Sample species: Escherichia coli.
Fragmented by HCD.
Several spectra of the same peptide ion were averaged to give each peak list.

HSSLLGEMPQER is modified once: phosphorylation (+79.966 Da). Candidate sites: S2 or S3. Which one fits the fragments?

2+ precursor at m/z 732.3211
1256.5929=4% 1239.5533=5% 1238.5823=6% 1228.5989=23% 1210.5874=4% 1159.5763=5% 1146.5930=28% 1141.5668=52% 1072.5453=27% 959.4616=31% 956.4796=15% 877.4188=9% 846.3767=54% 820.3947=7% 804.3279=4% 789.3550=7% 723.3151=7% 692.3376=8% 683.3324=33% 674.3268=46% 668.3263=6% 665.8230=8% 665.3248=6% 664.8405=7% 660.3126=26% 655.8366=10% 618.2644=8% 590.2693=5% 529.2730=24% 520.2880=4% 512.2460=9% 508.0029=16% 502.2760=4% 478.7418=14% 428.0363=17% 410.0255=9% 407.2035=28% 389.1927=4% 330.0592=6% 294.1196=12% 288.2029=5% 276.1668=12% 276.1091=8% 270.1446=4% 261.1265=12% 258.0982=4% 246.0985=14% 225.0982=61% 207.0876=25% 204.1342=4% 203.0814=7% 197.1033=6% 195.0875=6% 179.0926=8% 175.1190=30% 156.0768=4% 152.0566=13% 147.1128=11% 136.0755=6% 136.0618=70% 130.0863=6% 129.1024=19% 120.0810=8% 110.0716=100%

Checked against b2 at 225.0982 and y10 at 1239.5533: S3 fits, no fit for S2. Site = S3; peptide = HSS[Phospho]LLGEMPQER.

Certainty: highly likely
Annotation:
ion	m/z
Imm-H	110.0716
y1	175.1190
a2	197.1033
b2-18	207.0876
b2	225.0982
b3-98	294.1196
b4-98	407.2035
y4-17	512.2460
b5-98	520.2880
y4	529.2730
a5	590.2693
b5	618.2644
y5	660.3126
precursor-98^2	683.3324
precursor-18^2	723.3151
y6	789.3550
b7	804.3279
y7	846.3767
y8	959.4616
y9	1072.5453
y10-98	1141.5668
y11-98	1228.5989
y10	1239.5533